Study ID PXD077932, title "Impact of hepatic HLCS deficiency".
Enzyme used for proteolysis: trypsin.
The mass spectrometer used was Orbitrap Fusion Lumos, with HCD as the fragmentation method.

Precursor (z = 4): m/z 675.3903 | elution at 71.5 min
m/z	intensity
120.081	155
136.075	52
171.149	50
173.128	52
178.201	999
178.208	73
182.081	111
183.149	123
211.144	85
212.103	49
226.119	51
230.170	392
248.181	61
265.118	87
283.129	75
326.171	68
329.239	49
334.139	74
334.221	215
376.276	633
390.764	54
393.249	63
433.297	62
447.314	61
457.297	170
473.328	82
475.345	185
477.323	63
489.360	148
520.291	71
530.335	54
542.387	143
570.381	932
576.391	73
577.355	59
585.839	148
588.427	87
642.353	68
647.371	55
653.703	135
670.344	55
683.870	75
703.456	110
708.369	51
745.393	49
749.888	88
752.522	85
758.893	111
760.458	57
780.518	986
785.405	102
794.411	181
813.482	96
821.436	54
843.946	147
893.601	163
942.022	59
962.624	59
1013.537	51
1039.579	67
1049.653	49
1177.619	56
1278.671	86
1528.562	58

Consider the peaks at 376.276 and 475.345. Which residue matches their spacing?
Gap of 99.069 observed, consistent with residue mass 99.068 for valine (V).

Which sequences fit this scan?
(+229.16)-GFGGVLSC(+57.02)GLTHTAVVPLDLVK(+229.16) (prob. 99%)

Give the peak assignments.
  120.081 Imm-F
  230.170 tag ion
  326.171 internal PLD
  376.276 y1+
  457.297 y6++
  475.345 y2+
  588.427 y3+
  647.371 b5+
  703.456 y4+
  708.369 b12++
  749.888 b13-H2O++
  758.893 b13++
  760.458 b6+
  785.405 b14-H2O++
  794.411 b14++
  843.946 b15++
  1177.619 b10+
  1278.671 b11+

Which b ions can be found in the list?
b5, b6, b10, b11, b12, b13, b14 and b15.

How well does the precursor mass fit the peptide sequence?
Error in ppm: +1.0 (calculated m/z 675.3896).

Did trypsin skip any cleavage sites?
No site was missed.